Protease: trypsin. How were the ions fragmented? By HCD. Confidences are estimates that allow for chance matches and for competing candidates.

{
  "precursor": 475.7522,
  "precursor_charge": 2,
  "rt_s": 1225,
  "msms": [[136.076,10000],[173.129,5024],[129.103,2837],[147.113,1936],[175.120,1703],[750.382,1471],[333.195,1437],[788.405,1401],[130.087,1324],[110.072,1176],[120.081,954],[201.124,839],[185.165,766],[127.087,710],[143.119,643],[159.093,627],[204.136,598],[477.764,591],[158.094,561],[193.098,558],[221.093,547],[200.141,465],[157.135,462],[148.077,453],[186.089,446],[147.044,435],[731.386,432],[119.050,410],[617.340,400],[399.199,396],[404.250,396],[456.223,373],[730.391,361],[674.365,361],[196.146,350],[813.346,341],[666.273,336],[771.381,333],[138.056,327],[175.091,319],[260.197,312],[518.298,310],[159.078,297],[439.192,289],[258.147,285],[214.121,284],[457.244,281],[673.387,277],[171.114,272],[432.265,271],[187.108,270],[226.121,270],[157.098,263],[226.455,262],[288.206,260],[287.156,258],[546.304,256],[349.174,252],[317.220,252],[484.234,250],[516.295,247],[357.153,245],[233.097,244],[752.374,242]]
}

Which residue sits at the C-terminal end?
K, that is, lysine.

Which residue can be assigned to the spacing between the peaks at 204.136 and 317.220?
The gap equals 113.084 and corresponds to leucine or isoleucine (L/I), which has a residue mass of 113.084.

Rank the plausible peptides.
1. TVTMNSLGK	99%

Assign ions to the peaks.
y1-18 = 129.103, y1-17 = 130.087, y1 = 147.113, a2 = 173.129, y2-17 = 187.108, b2 = 201.124, y2 = 204.136, int. SLG = 258.147, y3 = 317.220, y4 = 404.250, y5 = 518.298, y7 = 750.382

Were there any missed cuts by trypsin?
Missed cleavages: none.

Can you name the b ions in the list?
b2.

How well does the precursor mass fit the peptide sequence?
The mass error is -0.4 ppm, as the calculated m/z is 475.7524.

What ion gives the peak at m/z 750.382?
For m/z 750.382, the assignment is y7: the last 7 residues (TMNSLGK), charge 1+.